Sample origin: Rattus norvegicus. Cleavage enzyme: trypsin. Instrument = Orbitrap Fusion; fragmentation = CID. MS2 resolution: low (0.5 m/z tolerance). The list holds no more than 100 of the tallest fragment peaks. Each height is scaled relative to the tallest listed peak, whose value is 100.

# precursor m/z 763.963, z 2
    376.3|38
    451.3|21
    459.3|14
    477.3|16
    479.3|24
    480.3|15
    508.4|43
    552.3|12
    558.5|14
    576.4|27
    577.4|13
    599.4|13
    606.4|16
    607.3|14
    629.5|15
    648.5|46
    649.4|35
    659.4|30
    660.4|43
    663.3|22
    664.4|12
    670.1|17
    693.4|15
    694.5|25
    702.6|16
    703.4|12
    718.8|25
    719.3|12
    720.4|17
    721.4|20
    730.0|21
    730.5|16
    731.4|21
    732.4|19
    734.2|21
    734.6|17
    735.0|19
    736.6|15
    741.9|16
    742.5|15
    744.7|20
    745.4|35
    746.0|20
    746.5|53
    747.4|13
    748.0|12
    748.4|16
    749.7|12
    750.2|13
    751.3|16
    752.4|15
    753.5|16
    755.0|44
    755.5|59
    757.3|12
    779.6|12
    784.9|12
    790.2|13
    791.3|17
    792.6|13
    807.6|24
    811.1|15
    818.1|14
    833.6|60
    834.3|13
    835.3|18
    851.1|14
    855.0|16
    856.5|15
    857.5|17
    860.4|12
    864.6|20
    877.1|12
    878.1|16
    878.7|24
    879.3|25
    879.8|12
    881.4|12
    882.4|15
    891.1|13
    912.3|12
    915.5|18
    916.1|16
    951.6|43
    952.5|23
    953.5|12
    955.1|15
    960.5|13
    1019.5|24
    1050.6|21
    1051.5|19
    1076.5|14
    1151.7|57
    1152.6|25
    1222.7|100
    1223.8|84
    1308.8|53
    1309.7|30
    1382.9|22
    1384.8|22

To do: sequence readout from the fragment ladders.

The precursor appears at m/z 763.963 with charge 2+; its neutral mass is 1525.911 Da.

Reading from the C-terminal end, the y series starts at water plus a proton (19.018):
y1 451.3: +432.3 = K(+304.21)
y2 508.4: +57.1 = G
y3 694.5: +186.1 = W
y4 807.6: +113.1 = L/I
y5 864.6: +57.0 = G
y6 951.6: +87.0 = S
y7 1050.6: +99.0 = V
y8 1151.7: +101.1 = T
Step from the last y ion to MH+: 375.2 = A with the terminal +304.21

b-ion ladder, read starting at the N-terminus, from a single proton (1.007):
b1 376.3: +375.3 = A with the terminal +304.21
b2 477.3: +101.0 = T
b3 576.4: +99.1 = V
b5 720.4: +144.0 = a mass that would fit G + S
b6 833.6: +113.2 = L/I
Subtracting water and the last b ion from MH+: 675.3 = a gap (residues unknown)

This spectrum was matched to [iTRAQ8plex]-ATVSGLWGK[iTRAQ8plex], which has a computed mass of 1525.908 Da. The ladders do not distinguish L from I.

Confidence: firm, 99%
Annotated peaks: b1 (376.3); y1 (451.3); b2-H2O (459.3); b2 (477.3); y2 (508.4); b3-H2O (558.5); b3 (576.4); b3 iso1 (577.4); y3 (694.5); b5 (720.4); p-H2O²⁺ (755.0); y4 (807.6); b6 (833.6); y5 (864.6); y6 (951.6); y6 iso1 (952.5); y7 (1050.6); y8 (1151.7); y8 iso1 (1152.6)